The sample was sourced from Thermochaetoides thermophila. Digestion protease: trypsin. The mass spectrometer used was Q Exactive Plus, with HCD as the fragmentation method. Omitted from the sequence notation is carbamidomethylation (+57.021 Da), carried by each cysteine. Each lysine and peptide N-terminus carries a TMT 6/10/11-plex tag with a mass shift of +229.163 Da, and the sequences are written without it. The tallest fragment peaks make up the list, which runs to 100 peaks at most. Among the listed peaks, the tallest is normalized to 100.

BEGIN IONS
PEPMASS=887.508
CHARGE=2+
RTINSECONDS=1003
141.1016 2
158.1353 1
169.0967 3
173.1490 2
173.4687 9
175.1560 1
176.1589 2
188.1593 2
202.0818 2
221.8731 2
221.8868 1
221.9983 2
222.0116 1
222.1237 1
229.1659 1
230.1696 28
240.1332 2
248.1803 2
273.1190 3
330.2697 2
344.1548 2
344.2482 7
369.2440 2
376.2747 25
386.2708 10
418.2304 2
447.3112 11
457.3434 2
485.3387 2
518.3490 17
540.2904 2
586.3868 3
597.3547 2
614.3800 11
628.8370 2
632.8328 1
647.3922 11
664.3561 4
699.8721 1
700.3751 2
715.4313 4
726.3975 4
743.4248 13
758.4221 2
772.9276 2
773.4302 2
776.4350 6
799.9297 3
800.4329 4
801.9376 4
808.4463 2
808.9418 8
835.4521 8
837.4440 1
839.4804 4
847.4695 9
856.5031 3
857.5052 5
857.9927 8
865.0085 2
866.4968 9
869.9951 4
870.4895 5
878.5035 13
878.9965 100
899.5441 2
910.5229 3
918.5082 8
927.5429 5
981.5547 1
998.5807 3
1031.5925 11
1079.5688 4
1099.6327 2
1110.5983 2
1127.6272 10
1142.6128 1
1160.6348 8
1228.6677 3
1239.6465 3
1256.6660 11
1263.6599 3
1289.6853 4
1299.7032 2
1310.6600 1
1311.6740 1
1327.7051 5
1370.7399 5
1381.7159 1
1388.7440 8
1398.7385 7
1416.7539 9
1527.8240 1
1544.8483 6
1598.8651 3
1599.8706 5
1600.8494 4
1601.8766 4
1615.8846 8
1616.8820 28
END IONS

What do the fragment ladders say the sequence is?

The precursor at m/z 887.508 with charge 2+ has a neutral mass of 1773.001 Da.

From the C-terminus, the y series, with water plus one proton (19.018) as its origin:
y1 376.2747: +357.2569 = K(+229.16)
y2 447.3112: +71.0365 = A
y3 518.3490: +71.0378 = A
y4 647.3922: +129.0432 = E
y5 776.4350: +129.0428 = E
y6 847.4695: +71.0345 = A
y7 918.5082: +71.0387 = A
y8 1031.5925: +113.0843 = L/I
y9 1160.6348: +129.0423 = E
y10 1289.6853: +129.0505 = E
y11 1388.7440: +99.0587 = V
From the final y ion to the whole peptide (MH+): 385.26 = R with the terminal +229.16

b series read N-terminus first; origin at a proton (1.007):
b1 386.2708: +385.2635 = R with the terminal +229.16
b2 485.3387: +99.0679 = V
b3 614.3800: +129.0413 = E
b4 743.4248: +129.0448 = E
b5 856.5031: +113.0783 = L/I
b6 927.5429: +71.0398 = A
b7 998.5807: +71.0378 = A
b8 1127.6272: +129.0465 = E
b9 1256.6660: +129.0388 = E
b10 1327.7051: +71.0391 = A
b11 1398.7385: +71.0334 = A
The whole peptide (MH+ - H2O) lies 357.26 above the last b ion, matching K(+229.16)

The match is the peptide RVEELAAEEAAK. Its calculated mass is 1773.004 Da. The masses do not tell L from I, so that choice is not read from the ladders.

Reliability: firm
Matched peaks:
| m/z | ion |
|---|---|
| 376.2747 | y1 |
| 447.3112 | y2 |
| 518.3490 | y3 |
| 647.3922 | y4 |
| 776.4350 | y5 |
| 847.4695 | y6 |
| 918.5082 | y7 |
| 1031.5925 | y8 |
| 1160.6348 | y9 |
| 1289.6853 | y10 |
| 1388.7440 | y11 |
| 386.2708 | b1 |
| 485.3387 | b2 |
| 614.3800 | b3 |
| 743.4248 | b4 |
| 856.5031 | b5 |
| 927.5429 | b6 |
| 998.5807 | b7 |
| 1127.6272 | b8 |
| 1256.6660 | b9 |
| 628.8370 | b9^2 |
| 1327.7051 | b10 |
| 664.3561 | b10^2 |
| 1398.7385 | b11 |
| 699.8721 | b11^2 |
| 758.4221 | y5-H2O |
| 1142.6128 | y9-H2O |
| 1370.7399 | y11-H2O |
| 597.3547 | b3-NH3 |
| 726.3975 | b4-NH3 |
| 839.4804 | b5-NH3 |
| 910.5229 | b6-NH3 |
| 981.5547 | b7-NH3 |
| 1110.5983 | b8-NH3 |
| 1239.6465 | b9-NH3 |
| 1381.7159 | b11-NH3 |
| 457.3434 | a2 |
| 586.3868 | a3 |
| 715.4313 | a4 |
| 899.5441 | a6 |
| 1099.6327 | a8 |
| 1228.6677 | a9 |
| 1299.7032 | a10 |
| 878.5035 | parent-H2O^2 |
| 878.9965 | parent-NH3^2 |
| 230.1696 | whole tag |
| 700.3751 | b11^2 M+1 |